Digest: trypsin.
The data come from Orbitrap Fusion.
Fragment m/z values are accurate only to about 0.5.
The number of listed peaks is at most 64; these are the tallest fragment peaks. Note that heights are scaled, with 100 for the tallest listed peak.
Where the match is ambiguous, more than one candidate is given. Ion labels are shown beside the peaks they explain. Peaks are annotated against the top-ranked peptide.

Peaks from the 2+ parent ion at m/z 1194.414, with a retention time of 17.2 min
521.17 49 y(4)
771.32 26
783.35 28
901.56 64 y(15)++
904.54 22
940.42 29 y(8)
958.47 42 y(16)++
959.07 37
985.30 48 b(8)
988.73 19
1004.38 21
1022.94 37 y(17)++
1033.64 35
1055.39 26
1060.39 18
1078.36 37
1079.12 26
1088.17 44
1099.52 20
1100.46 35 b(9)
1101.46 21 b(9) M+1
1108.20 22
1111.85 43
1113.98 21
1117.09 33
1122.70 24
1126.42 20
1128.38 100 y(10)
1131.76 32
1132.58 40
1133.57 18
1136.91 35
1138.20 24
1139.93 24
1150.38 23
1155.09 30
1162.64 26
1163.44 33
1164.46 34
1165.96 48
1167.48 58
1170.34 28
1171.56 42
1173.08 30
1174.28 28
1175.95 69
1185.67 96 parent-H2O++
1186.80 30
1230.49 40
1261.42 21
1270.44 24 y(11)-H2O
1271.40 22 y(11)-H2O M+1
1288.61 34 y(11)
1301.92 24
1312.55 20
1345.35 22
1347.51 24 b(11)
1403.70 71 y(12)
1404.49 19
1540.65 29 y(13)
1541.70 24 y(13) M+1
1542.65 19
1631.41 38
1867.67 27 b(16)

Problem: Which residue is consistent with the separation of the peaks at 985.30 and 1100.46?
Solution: The residue matching the gap of 115.16 is aspartate (D), residue mass 115.03.

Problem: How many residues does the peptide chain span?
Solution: 20 residues in total.

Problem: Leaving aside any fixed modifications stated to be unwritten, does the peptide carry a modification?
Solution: Yes. The peptide carries the following: carbamidomethylation on C6, carbamidomethylation on C10, carbamidomethylation on C13 and carbamidomethylation on C17.

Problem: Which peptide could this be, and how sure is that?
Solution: VDEENC[Carbamidomethyl]THDC[Carbamidomethyl]STC[Carbamidomethyl]GSDC[Carbamidomethyl]ADR
Posterior probability: 98%

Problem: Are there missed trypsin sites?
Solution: Zero.